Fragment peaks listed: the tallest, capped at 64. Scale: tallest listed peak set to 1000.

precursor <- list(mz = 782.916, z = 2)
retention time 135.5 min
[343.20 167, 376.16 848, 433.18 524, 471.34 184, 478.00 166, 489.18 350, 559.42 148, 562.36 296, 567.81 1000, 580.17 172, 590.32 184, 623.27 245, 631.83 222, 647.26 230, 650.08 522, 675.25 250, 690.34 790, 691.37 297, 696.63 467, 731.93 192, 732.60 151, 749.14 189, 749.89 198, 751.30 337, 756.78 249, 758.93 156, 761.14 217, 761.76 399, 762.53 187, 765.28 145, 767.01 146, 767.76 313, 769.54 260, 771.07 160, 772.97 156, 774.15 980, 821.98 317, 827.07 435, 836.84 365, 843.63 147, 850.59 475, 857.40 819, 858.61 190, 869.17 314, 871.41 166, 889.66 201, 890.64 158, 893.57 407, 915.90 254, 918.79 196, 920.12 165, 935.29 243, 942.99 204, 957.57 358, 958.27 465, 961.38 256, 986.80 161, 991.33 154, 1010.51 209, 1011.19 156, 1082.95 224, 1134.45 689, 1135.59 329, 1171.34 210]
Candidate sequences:
1. (+42.01)-MEQPFTVNSLK(+229.16) (confidence 99%)
PTMs: acetylation on the N-terminus and a TMT 6/10/11-plex tag on K11
Molecular formula: C67[13C]4H114N15[15N]O21S
Monoisotopic mass: 1563.8170 Da
Matched intensity: 33%
Bond coverage: 7 of 10
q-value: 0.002
Residues whose order the peaks leave open: P4-F5, T6-V7, N8-S9
Annotated peaks: 567.81 [y8++], 774.15 [prec-H2O++], 376.16 [y1], 690.34 [y4], 1134.45 [y8], 696.63 [y10++], 489.18 [y2], 1135.59 [y8 13C], 691.37 [y4 13C], 675.25 [b5], 631.83 [y9++], 1171.34 [b10-H2O]

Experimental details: Species listed for the study: Homo sapiens and Mus musculus. Proteolysis: trypsin. Fragmentation was carried out by CID. Fragment tolerance: 0.5 m/z.